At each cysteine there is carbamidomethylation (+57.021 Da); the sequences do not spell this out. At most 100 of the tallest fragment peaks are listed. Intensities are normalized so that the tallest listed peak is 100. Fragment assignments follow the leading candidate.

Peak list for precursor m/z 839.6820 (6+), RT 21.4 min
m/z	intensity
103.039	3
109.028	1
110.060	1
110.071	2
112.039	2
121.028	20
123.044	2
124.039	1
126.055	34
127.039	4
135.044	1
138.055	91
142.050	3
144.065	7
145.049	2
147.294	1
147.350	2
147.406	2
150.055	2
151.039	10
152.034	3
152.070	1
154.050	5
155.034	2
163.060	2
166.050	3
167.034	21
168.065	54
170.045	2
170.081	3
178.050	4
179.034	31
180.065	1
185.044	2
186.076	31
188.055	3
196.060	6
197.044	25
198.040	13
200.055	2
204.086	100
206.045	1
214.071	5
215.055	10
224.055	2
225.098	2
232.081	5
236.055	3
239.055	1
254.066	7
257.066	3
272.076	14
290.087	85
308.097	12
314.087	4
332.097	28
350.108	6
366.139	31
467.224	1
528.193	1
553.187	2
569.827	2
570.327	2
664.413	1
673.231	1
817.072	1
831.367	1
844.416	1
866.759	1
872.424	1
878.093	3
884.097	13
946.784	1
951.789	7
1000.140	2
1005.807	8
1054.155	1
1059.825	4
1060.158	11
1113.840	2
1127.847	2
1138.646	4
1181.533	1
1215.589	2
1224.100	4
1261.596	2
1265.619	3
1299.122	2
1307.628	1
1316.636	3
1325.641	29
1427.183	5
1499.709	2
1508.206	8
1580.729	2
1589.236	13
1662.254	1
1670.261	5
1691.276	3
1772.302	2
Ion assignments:
664.41: y5
1138.65: y9
569.83: y9++
225.10: b2 +HS
467.22: b4 +IE
138.06: ox HexNAc fragment
144.07: ox HexNAc fragment
168.07: ox HexNAc-2H2O
186.08: ox HexNAc-H2O
204.09: ox HexNAc
290.09: ox NeuGc-H2O
308.10: ox NeuGc
366.14: ox HexHexNAc
528.19: ox Hex2HexNAc
884.10: Y1+++
951.79: Y2+++
1005.81: Y3+++
1059.83: Y4+++
1113.84: Y5+++
1224.10: Y0++
1325.64: Y1++
1427.18: Y2++
1508.21: Y3++
1589.24: Y4++
1670.26: Y5++
110.07: imm H
570.33: y9++ 13C
1060.16: Y4+++ 13C
Sequences that fit:
  HSIEHFNNNTDHSHLFTLRK carrying about 2586 Da of N-glycan of unsettled composition: 90%
Measured neutral mass: 5032.048 Da

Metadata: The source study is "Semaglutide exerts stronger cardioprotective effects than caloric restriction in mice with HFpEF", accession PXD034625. Material from Mus musculus was analysed. The sample: material: blood plasma. Digested with trypsin. The fragments were produced by HCD.